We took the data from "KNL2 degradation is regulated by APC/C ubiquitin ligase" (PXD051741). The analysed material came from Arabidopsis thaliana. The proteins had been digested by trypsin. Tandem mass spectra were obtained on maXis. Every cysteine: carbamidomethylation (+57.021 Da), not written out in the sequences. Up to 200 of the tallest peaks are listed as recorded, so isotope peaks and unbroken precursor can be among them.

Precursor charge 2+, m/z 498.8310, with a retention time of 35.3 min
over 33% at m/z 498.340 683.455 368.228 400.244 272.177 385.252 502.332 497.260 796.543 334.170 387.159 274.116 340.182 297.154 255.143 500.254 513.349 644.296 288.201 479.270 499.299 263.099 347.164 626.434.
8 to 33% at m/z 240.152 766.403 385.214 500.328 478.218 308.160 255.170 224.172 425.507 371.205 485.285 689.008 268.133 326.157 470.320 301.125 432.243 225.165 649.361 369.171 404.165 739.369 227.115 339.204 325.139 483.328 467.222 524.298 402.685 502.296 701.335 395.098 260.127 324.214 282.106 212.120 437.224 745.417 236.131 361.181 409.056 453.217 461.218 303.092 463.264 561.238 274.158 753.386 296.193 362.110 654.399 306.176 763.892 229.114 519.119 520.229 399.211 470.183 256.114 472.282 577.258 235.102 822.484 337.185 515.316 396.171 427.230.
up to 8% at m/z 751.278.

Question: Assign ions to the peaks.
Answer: 683.455 [y6]; 368.228 [y3-NH3]; 385.252 [y3]; 796.543 [y7]; 513.349 [y4]; 288.201 [y2]; 626.434 [y5]; 296.193 [b3-H2O]

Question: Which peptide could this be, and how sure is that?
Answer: VTLGIKPIR (almost certain)